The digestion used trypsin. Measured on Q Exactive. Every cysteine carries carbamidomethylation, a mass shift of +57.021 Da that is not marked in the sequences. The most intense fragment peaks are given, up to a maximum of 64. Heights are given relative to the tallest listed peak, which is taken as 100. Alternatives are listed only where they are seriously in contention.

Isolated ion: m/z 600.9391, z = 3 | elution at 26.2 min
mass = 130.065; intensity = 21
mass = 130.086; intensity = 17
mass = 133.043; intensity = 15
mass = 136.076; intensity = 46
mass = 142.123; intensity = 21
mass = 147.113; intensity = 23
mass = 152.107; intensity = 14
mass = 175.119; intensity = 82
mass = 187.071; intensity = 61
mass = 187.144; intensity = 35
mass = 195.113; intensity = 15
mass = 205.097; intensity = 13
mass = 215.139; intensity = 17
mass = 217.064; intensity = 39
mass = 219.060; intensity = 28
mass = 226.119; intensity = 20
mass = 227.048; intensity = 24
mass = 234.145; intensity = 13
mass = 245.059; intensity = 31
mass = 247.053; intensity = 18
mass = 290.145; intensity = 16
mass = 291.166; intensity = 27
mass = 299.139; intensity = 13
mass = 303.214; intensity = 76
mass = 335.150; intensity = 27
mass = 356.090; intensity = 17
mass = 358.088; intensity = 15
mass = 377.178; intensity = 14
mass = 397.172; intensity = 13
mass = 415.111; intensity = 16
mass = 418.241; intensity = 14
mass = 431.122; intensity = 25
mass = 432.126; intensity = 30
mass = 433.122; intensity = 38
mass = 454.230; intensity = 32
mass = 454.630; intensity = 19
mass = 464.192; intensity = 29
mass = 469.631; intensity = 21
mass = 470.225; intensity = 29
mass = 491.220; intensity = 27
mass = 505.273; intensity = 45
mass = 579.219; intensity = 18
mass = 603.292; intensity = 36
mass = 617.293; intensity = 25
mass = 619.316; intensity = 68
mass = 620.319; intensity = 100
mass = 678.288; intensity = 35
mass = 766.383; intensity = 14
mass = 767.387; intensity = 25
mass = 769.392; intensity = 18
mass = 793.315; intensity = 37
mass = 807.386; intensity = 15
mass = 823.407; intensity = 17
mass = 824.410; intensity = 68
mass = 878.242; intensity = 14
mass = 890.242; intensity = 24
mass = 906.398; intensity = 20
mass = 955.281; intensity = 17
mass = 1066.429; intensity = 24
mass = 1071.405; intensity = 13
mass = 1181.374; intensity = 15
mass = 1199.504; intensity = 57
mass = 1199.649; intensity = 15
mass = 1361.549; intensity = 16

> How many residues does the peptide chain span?
Number of residues: 15.

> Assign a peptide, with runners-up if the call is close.
LTPQGTHCIDVDECR
Posterior probability: 0.99

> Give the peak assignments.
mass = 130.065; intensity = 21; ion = ?
mass = 130.086; intensity = 17; ion = ?
mass = 133.043; intensity = 15; ion = immonium C(cam)
mass = 136.076; intensity = 46; ion = ?
mass = 142.123; intensity = 21; ion = ?
mass = 147.113; intensity = 23; ion = ?
mass = 152.107; intensity = 14; ion = ?
mass = 175.119; intensity = 82; ion = y1
mass = 187.071; intensity = 61; ion = ?
mass = 187.144; intensity = 35; ion = a2
mass = 195.113; intensity = 15; ion = ?
mass = 205.097; intensity = 13; ion = ?
mass = 215.139; intensity = 17; ion = b2
mass = 217.064; intensity = 39; ion = ?
mass = 219.060; intensity = 28; ion = ?
mass = 226.119; intensity = 20; ion = ?
mass = 227.048; intensity = 24; ion = ?
mass = 234.145; intensity = 13; ion = ?
mass = 245.059; intensity = 31; ion = ?
mass = 247.053; intensity = 18; ion = ?
mass = 290.145; intensity = 16; ion = ?
mass = 291.166; intensity = 27; ion = ?
mass = 299.139; intensity = 13; ion = ?
mass = 303.214; intensity = 76; ion = ?
mass = 335.150; intensity = 27; ion = y2
mass = 356.090; intensity = 17; ion = ?
mass = 358.088; intensity = 15; ion = ?
mass = 377.178; intensity = 14; ion = ?
mass = 397.172; intensity = 13; ion = ?
mass = 415.111; intensity = 16; ion = ?
mass = 418.241; intensity = 14; ion = ?
mass = 431.122; intensity = 25; ion = ?
mass = 432.126; intensity = 30; ion = ?
mass = 433.122; intensity = 38; ion = ?
mass = 454.230; intensity = 32; ion = ?
mass = 454.630; intensity = 19; ion = ?
mass = 464.192; intensity = 29; ion = y3
mass = 469.631; intensity = 21; ion = ?
mass = 470.225; intensity = 29; ion = ?
mass = 491.220; intensity = 27; ion = ?
mass = 505.273; intensity = 45; ion = ?
mass = 579.219; intensity = 18; ion = y4
mass = 603.292; intensity = 36; ion = ?
mass = 617.293; intensity = 25; ion = ?
mass = 619.316; intensity = 68; ion = ?
mass = 620.319; intensity = 100; ion = ?
mass = 678.288; intensity = 35; ion = y5
mass = 766.383; intensity = 14; ion = ?
mass = 767.387; intensity = 25; ion = ?
mass = 769.392; intensity = 18; ion = ?
mass = 793.315; intensity = 37; ion = y6
mass = 807.386; intensity = 15; ion = ?
mass = 823.407; intensity = 17; ion = ?
mass = 824.410; intensity = 68; ion = ?
mass = 878.242; intensity = 14; ion = ?
mass = 890.242; intensity = 24; ion = ?
mass = 906.398; intensity = 20; ion = y7
mass = 955.281; intensity = 17; ion = ?
mass = 1066.429; intensity = 24; ion = y8
mass = 1071.405; intensity = 13; ion = ?
mass = 1181.374; intensity = 15; ion = ?
mass = 1199.504; intensity = 57; ion = ?
mass = 1199.649; intensity = 15; ion = ?
mass = 1361.549; intensity = 16; ion = y11